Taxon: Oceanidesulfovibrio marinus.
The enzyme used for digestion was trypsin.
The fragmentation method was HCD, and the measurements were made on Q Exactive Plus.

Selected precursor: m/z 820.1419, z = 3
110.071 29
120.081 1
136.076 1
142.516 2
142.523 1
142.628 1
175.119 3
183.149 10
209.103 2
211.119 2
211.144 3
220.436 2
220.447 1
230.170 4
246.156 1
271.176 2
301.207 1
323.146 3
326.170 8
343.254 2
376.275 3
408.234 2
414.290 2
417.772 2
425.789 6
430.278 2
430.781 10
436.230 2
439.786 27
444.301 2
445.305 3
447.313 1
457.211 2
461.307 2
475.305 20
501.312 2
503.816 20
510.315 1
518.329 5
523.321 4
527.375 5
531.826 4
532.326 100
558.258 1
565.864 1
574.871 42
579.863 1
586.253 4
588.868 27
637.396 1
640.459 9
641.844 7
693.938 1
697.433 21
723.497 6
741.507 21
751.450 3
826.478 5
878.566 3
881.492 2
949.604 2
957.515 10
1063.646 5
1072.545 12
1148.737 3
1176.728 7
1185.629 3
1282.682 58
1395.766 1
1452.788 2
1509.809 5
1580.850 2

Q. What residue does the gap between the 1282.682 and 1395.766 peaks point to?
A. The gap amounts to 113.084; the matching residue is leucine or isoleucine (L/I) at residue mass 113.084.

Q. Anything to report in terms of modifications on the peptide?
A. Yep: a TMT 6/10/11-plex tag on the N-terminus.

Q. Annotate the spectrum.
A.
- 110.07: immonium H
- 175.12: y1
- 183.15: internal IP-28
- 209.10: internal HA
- 211.14: internal IP
- 230.17: tag ion
- 246.16: y2
- 301.21: b1
- 323.15: internal HAGG
- 326.17: internal PID
- 414.29: b2
- 430.28: y4
- 430.78: b6-18^2
- 439.79: b6^2
- 457.21: internal PIDM
- 475.31: b7^2
- 501.31: y5
- 503.82: b8^2
- 523.32: b9-18^2
- 527.38: b3
- 532.33: b9^2
- 579.86: b10-18^2
- 586.25: internal PIDME
- 588.87: b10^2
- 637.40: b11^2
- 640.46: b4
- 641.84: y12^2
- 693.94: b12^2
- 697.43: y7
- 723.50: b5-18
- 741.51: b5
- 751.45: b13^2
- 826.48: y8
- 878.57: b6
- 881.49: b15^2
- 949.60: b7
- 957.52: y9
- 1063.65: b9
- 1072.55: y10
- 1148.74: a10
- 1176.73: b10
- 1185.63: y11
- 1282.68: y12
- 1395.77: y13
- 1452.79: y14
- 1509.81: y15
- 1580.85: y16

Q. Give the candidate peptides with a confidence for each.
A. (tmt)-ALLLTHAGGIPIDMEPVAALAR (confidence 0.99)

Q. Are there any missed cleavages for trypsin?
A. It has none.